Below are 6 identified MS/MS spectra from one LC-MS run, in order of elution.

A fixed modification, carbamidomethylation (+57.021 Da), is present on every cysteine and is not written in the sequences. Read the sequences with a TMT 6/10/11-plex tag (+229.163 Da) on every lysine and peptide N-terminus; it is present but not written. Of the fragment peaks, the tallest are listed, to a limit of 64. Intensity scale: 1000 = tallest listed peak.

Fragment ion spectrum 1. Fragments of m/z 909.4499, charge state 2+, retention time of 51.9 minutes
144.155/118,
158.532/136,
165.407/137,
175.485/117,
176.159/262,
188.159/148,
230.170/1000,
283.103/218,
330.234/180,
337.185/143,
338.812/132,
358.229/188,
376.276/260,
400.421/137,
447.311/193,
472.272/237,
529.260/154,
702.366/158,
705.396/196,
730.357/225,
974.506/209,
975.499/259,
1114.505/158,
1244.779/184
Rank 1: QNEENPGDEEAK (99%)
Fragment ions:
230.170 tag ion
330.234 a1
358.229 b1
376.276 y1
447.311 y2
472.272 b2
702.366 a4
705.396 y4
730.357 b4
974.506 y7

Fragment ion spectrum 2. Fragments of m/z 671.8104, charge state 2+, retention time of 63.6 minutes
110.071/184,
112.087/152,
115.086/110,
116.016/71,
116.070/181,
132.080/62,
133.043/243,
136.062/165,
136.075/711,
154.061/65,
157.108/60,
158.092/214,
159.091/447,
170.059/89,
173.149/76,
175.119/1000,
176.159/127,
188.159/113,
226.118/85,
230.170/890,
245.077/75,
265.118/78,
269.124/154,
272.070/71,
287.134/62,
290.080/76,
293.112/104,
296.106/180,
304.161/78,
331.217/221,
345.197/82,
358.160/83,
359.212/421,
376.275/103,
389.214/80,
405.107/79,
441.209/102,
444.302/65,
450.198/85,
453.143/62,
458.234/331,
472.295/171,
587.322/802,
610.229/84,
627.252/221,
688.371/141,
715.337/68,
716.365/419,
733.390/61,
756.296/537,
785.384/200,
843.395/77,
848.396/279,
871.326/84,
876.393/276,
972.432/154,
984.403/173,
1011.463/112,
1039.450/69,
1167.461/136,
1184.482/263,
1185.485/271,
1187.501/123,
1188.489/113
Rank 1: ELDECYER (99%)
Fragment ions:
112.087 immonium R-NH3
133.043 immonium C(cam)
136.075 immonium Y
157.108 y1-H2O
158.092 y1-NH3
175.119 y1
230.170 tag ion
245.077 int. DE
265.118 int. YE-CO
272.070 int. EC-H2O
287.134 y2-NH3
290.080 int. EC
293.112 int. YE
304.161 y2
331.217 a1
358.160 int. LDE
359.212 b1
405.107 int. DEC
444.302 a2
450.198 y3-NH3
453.143 int. ECY
472.295 b2
587.322 b3
610.229 y4-NH3
627.252 y4
688.371 a4
716.365 b4
756.296 y5
848.396 a5
871.326 y6
876.393 b5
984.403 y7
1011.463 a6
1039.450 b6

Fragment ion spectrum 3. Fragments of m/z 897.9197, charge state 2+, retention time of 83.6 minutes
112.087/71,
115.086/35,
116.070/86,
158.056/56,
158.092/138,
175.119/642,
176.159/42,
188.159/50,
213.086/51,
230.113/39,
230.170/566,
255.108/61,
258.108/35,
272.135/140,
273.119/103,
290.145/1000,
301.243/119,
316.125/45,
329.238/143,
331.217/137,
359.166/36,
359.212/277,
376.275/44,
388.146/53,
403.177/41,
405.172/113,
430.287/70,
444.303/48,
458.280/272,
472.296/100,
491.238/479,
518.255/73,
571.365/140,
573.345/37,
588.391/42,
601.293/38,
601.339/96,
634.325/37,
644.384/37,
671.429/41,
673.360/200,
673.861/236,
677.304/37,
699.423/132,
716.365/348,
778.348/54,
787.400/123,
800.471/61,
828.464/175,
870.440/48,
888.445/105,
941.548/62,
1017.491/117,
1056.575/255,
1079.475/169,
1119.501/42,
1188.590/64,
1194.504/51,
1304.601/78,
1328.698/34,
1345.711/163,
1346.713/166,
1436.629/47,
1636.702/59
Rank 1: ELEDATETADAMNR (99%)
Fragment ions:
112.087 immonium R-NH3
158.092 y1-NH3
175.119 y1
230.170 tag ion
258.108 int. ADA
272.135 y2-NH3
331.217 a1
359.212 b1
403.177 y3-NH3
444.303 a2
472.296 b2
491.238 y4
573.345 a3
601.339 b3
677.304 y6
716.365 b4
778.348 y7
787.400 b5
870.440 b6-H2O
888.445 b6
1017.491 b7
1079.475 y10
1194.504 y11
1304.601 b10
1436.629 y13

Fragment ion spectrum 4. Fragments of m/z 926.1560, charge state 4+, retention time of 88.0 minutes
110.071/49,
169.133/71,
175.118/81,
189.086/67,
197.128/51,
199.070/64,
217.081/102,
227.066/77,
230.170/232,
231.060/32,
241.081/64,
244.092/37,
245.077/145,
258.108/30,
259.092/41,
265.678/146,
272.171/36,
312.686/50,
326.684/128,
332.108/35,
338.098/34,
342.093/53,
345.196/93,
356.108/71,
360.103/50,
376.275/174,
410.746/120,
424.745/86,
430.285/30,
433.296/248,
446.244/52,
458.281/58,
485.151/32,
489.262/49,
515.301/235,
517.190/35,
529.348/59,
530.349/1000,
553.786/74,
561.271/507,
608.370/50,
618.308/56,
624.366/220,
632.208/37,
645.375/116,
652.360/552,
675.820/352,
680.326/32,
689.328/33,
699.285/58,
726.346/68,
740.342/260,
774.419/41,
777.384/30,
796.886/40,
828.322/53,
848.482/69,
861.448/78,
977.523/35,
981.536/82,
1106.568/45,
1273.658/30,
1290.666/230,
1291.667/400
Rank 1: DLGHPVEEEDELESGDQEDEDDESEDPGK (99%)
Fragment ions:
110.071 immonium H
169.133 int. PV-CO
189.086 int. ES-CO
197.128 int. PV
199.070 int. ES-H2O
217.081 int. ES
227.066 int. ED-H2O
230.170 tag ion
231.060 int. DD
241.081 int. EE-H2O
244.092 int. DQ
245.077 int. ED
258.108 int. QE
259.092 int. EE
265.678 y3(2+)
326.684 b4(2+)
332.108 int. DES
342.093 int. DED-H2O
345.196 b1
360.103 int. DED
376.275 y1
424.745 b6(2+)
430.285 a2
433.296 y2
458.281 b2
489.262 b7(2+)
515.301 b3
530.349 y3
553.786 b8(2+)
618.308 b9(2+)
624.366 a4
645.375 y4
652.360 b4
675.820 b10(2+)
699.285 int. PVEEED
740.342 b11(2+)
774.419 y5
796.886 b12(2+)
848.482 b6
861.448 y6
977.523 b7
1106.568 b8

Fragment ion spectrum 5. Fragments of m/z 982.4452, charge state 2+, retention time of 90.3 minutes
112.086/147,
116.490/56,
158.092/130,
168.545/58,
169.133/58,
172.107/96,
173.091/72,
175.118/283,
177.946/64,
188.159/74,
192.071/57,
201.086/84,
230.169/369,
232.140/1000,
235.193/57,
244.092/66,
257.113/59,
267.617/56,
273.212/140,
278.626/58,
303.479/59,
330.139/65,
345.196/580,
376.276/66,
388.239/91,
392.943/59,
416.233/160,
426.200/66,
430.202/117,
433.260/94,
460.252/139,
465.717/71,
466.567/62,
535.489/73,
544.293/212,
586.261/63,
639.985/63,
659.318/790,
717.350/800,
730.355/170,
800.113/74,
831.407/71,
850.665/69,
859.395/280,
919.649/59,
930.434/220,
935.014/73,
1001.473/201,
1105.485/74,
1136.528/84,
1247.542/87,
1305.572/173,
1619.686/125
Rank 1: DAQDAEAAMDGAELDGR (99%)
Fragment ions:
112.086 immonium R-NH3
158.092 y1-NH3
173.091 int. AE-CO
175.118 y1
201.086 int. AE
230.169 tag ion
232.140 y2
244.092 int. QD
330.139 y3-NH3
345.196 b1
388.239 a2
416.233 b2
460.252 y4
544.293 b3
659.318 b4
717.350 y7
730.355 b5
831.407 a6
859.395 b6
930.434 b7
1001.473 b8
1105.485 y11
1247.542 b10
1305.572 y13
1619.686 y16

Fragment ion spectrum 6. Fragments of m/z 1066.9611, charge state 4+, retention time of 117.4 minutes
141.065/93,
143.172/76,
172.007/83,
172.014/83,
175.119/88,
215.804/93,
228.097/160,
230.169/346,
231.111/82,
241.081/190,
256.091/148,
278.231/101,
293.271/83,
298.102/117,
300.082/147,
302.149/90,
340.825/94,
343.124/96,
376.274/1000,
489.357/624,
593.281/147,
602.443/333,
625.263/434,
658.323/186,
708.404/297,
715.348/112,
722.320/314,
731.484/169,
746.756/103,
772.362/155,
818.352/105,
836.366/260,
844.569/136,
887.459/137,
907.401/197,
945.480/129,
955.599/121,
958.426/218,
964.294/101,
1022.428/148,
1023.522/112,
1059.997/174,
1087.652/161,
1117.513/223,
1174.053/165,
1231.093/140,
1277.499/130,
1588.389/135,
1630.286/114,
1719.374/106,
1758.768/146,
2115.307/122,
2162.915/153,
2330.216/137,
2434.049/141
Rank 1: M[+15.9949]ESEGGADDS[+79.9663]AEEGDLLDDDDNEDRGDDQLELIK (99%)
Fragment ions:
230.169 tag ion
376.274 y1
489.357 y2
593.281 b3
602.443 y3
658.323 b4-CH4SO
708.404 y10(2+)
715.348 b5-CH4SO
722.320 b4
731.484 y4
772.362 b6-CH4SO
818.352 b6-H2O
836.366 b6
844.569 y5
887.459 y13(2+)
907.401 b7
955.599 y6-NH3
958.426 b8-CH4SO
1022.428 b8
1059.997 y16(2+)
1087.652 y7
1117.513 y17(2+)
1174.053 y18(2+)

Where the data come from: Sample origin: Homo sapiens. Recorded for this sample: strain: MIA PaCa-2; material: cells. The sample was digested using trypsin. Mass spectrometer used: Q Exactive.